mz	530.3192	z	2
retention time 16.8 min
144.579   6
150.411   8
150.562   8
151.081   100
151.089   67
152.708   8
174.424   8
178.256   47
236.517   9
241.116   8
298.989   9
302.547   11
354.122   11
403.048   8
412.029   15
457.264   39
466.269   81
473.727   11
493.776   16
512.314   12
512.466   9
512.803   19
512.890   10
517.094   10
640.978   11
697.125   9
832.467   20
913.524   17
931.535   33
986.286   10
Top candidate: KVHTKKTAF
Chance of being right: 0.90
Other contenders: none in contention
Modified residues: none; Elemental formula: C49H82N14O12; Mass error: +0.2 ppm; Bond coverage: 3 of 8; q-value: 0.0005; Taxon: Homo sapiens; Observed mass: 1058.624 Da; Order taken from the database: H3-T4, K5-F9
Ion assignments:
144.579   6 ?
150.411   8 ?
150.562   8 ?
151.081   100 ?
151.089   67 ?
152.708   8 ?
174.424   8 ?
178.256   47 ?
236.517   9 ?
241.116   8 ?
298.989   9 ?
302.547   11 ?
354.122   11 ?
403.048   8 ?
412.029   15 ?
457.264   39 y8-H2O^2
466.269   81 b4
473.727   11 ?
493.776   16 ?
512.314   12 ?
512.466   9 ?
512.803   19 ?
512.890   10 ?
517.094   10 ?
640.978   11 ?
697.125   9 ?
832.467   20 y7
913.524   17 y8-H2O
931.535   33 y8
986.286   10 ?

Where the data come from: The sample was obtained from Homo sapiens. The sample: material: brain tumor tissue; clinical group: medulloblastoma; extract: HLA class I immunoprecipitation (W6/32). No protease was added before measurement. Run on Orbitrap Fusion Lumos, fragmented with CID.